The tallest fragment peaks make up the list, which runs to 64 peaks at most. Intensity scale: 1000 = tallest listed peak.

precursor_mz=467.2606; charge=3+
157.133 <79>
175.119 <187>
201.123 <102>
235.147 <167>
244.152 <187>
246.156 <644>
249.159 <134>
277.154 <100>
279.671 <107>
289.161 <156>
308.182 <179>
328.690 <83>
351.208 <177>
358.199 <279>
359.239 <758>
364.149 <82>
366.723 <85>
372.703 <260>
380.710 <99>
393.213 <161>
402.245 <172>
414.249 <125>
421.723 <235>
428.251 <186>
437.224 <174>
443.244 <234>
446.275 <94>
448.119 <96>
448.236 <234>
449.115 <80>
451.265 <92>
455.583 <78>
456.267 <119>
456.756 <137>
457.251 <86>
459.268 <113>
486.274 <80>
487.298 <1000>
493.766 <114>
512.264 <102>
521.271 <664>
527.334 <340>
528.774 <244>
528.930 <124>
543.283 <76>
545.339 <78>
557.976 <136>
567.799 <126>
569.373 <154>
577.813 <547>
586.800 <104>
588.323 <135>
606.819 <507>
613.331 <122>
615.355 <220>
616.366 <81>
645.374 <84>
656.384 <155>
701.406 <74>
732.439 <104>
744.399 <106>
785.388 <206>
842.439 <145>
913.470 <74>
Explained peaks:
175.119: y(1)+
244.152: y(4)++
246.156: y(2)+
279.671: y(5)++
308.182: y(6)++
328.690: b(5)++
359.239: y(3)+
372.703: y(7)++
393.213: b(6)++
414.249: b(3)+
421.723: b(7)++
437.224: y(8)++
448.236: b(8)-H2O++
487.298: y(4)+
493.766: y(9)++
512.264: b(9)-H2O++
521.271: b(9)++
527.334: b(4)+
577.813: b(10)++
586.800: y(10)++
613.331: b(11)++
615.355: y(6)+
744.399: y(7)+
842.439: b(7)+
913.470: b(8)+
Likeliest peptide: KVWIEEGAQIAR
Certainty: 99%
Modified residues: none
Theoretical neutral mass: 1398.7619 Da
Intensity explained: 56%
Bonds covered: 10 of 11

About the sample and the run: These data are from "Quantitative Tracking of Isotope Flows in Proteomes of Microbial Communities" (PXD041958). Sample conditions: organism: acid mine drainage microbial community; material: biofilm; time: time point 0; setting: laboratory bioreactor, 40 °C, aerobic. The digesting enzyme was trypsin. Peptides were fragmented with CID and the spectra were recorded on LTQ Orbitrap Velos.